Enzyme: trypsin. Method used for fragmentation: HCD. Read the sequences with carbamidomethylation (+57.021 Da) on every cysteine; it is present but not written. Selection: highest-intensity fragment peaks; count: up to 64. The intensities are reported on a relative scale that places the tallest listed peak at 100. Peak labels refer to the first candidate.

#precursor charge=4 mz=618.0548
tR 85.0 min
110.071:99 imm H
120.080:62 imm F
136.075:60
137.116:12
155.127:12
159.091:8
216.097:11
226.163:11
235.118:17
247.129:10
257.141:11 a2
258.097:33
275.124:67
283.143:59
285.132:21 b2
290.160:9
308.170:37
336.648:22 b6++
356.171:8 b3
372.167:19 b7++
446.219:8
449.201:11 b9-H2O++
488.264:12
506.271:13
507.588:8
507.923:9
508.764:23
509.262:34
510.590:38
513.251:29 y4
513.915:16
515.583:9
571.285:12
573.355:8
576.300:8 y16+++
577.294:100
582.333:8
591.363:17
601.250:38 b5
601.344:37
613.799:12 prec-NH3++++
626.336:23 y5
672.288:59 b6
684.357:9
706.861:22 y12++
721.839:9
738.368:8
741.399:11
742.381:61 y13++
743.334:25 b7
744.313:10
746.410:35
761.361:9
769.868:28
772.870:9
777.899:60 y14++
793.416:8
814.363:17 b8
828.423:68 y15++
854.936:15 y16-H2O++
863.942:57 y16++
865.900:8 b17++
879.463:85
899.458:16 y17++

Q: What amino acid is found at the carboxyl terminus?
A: Residue: arginine (R).

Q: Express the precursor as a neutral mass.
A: Subtract 1.00728 from the m/z and multiply the result by 4: 2468.190 Da.

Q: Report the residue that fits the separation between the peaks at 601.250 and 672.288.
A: That is a gap of 71.038, so it matches alanine (A) (residue mass 71.037).

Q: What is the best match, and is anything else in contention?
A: HFAMNAAATAAAERDTTIINHSR
Certainty: 99%